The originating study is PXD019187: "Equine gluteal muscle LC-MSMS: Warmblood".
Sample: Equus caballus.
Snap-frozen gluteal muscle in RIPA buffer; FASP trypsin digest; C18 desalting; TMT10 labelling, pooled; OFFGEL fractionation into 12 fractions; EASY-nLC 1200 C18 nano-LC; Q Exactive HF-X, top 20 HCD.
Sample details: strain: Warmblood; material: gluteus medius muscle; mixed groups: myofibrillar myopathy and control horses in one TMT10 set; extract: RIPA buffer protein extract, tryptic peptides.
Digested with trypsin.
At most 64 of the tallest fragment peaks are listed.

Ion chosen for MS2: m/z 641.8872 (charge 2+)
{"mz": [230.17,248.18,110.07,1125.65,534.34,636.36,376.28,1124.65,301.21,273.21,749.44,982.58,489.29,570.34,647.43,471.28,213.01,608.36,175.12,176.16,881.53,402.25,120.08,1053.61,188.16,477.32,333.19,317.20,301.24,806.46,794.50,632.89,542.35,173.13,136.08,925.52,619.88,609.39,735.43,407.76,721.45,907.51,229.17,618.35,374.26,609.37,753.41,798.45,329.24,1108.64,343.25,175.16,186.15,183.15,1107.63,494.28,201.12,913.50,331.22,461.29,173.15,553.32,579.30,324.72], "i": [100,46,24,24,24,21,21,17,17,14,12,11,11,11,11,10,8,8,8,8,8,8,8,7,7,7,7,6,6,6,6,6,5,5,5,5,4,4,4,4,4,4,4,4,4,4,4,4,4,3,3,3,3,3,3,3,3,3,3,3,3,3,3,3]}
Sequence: [+229.1629]-ATSFLGTK[+229.1629] 99%
Modifications: a TMT 6/10/11-plex tag on the N-terminus and a TMT 6/10/11-plex tag on K8
Molecular formula: C53[13C]8H101N11[15N]2O16
Calculated monoisotopic mass: 1281.7698 Da
Explained intensity: 54%
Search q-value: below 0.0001
Taxon: Equus caballus
Ion assignments: 120.08 -> imm F, 230.17 -> cleaved tag, 273.21 -> a1, 301.21 -> b1, 374.26 -> a2, 376.28 -> y1, 402.25 -> b2, 461.29 -> a3, 471.28 -> b3-H2O, 477.32 -> y2, 489.29 -> b3, 534.34 -> y3, 608.36 -> a4, 609.37 -> a4 13C, 618.35 -> b4-H2O, 632.89 -> precursor-H2O 2+, 636.36 -> b4, 647.43 -> y4, 721.45 -> a5, 749.44 -> b5, 794.50 -> y5, 806.46 -> b6, 881.53 -> y6, 907.51 -> b7, 982.58 -> y7